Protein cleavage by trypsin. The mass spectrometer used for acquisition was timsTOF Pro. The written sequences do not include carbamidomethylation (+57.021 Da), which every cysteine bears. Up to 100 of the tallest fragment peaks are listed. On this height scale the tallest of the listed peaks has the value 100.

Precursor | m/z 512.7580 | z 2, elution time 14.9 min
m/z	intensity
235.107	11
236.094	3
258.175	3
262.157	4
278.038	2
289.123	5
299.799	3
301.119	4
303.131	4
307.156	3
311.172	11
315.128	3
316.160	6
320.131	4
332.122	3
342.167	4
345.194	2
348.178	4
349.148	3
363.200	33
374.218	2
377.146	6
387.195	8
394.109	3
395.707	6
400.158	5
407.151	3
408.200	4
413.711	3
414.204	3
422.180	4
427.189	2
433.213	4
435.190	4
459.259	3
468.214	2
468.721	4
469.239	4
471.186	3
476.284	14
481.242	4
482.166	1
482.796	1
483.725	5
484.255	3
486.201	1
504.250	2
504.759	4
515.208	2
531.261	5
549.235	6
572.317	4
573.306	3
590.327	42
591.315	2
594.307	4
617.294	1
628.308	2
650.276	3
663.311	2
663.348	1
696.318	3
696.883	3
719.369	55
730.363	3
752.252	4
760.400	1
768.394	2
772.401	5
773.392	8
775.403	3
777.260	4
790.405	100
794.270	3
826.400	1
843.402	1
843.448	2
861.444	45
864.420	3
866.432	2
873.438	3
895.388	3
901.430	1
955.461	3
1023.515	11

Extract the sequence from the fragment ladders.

The precursor at m/z 512.7580, charge 2+, has a neutral mass of 1023.501 Da.

In the y series, reading runs from the C-terminus and begins at water plus a proton (19.018):
y 363.200: +344.182 = an unassigned stretch
y 476.284: +113.084 = L/I
y 590.327: +114.043 = N
y 719.369: +129.042 = E
y 790.405: +71.036 = A
y 861.444: +71.039 = A
Remaining mass between the last y ion and MH+: 163.06 = Y

For the b series, read from the N-terminus and start from a proton (1.007):
b2 235.107: +234.100 = a gap that could be A + Y, or F + S, or H + P
b4 435.190: +200.083 = a gap that could be A + E
b5 549.235: +114.045 = N

What the steps support is YAAENL<gap 344.182>; they leave the rest open. I and L are not distinguished.

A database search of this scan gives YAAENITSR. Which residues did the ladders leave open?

Gap 344.182 -> TSR (344.181)
Total: 1023.499 Da calculated, 1023.501 Da from the precursor.

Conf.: 0.99
Peak annotations:
ion	m/z
y(3)	363.200
y(4)	476.284
y(5)	590.327
y(6)	719.369
y(7)	790.405
y(7)^2+	395.707
y(8)	861.444
b(2)	235.107
b(4)	435.190
b(5)	549.235
y(4)-NH3	459.259
y(5)-H2O	572.317
y(5)-NH3	573.306
y(7)-H2O	772.401
y(7)-NH3^2+	387.195
parent-NH3^2+	504.250
int(AEN)	315.128